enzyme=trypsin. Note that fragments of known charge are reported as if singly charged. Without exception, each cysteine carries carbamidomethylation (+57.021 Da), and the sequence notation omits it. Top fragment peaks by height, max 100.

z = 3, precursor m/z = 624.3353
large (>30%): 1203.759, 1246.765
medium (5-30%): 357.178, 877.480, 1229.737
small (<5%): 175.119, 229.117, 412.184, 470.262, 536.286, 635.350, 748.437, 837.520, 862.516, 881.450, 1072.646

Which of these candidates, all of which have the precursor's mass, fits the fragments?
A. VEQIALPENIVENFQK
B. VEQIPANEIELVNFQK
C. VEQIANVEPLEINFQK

Option: B; peptide: VEQIPANEIELVNFQK.

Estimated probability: 99%
Peak labels: 229.117 -> b2, 357.178 -> b3, 470.262 -> b4, 536.286 -> y4, 635.350 -> y5, 748.437 -> y6, 877.480 -> y7, 881.450 -> b8